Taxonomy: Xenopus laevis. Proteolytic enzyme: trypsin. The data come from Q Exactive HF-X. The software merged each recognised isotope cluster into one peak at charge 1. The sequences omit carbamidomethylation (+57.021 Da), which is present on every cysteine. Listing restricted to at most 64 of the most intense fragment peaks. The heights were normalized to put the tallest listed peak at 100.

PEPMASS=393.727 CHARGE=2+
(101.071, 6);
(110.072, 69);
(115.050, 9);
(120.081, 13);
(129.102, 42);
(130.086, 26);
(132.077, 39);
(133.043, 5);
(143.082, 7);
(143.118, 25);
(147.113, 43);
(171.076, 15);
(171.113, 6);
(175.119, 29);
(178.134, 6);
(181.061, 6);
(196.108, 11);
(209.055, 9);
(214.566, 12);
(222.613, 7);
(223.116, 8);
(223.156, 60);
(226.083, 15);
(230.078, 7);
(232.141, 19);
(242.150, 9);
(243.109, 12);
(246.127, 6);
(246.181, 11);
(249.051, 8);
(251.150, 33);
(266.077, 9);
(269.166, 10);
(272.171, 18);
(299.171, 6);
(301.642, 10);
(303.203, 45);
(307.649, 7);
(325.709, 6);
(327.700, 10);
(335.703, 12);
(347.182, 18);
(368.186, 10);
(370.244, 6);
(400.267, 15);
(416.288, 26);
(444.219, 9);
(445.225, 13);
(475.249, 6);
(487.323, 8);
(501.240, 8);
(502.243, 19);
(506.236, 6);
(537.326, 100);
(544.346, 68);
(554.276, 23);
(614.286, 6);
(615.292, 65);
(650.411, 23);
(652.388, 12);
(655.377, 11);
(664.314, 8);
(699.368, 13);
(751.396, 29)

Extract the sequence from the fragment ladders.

The neutral mass calculated from the precursor m/z 393.727 and charge 2+ is 785.439 Da.

Stepping through the y ions from the C-terminus, beginning from water plus a proton (19.018):
y1 147.113: +128.095 = K
y2 246.181: +99.068 = V
y3 303.203: +57.022 = G
y4 416.288: +113.085 = L/I
y5 487.323: +71.035 = A
y6 544.346: +57.023 = G
Step from the last y ion to MH+: 242.10 = possibly N + Q

So far the sequence reads [242.10]GALGVK, with masses in place of the unread parts. Leu and Ile weigh the same, so both are written L.

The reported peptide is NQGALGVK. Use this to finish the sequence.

- NQ: calculated 242.102, observed 242.10
Whole peptide: calculated 785.440 Da, measured 785.439.

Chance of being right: 99%
Annotated peaks:
147.113: y1
246.181: y2
303.203: y3
416.288: y4
487.323: y5
544.346: y6
243.109: b2
129.102: y1-H2O
130.086: y1-NH3
655.377: y7-NH3
226.083: b2-NH3
242.150: internal GAL
299.171: internal GALG
101.071: imm. Q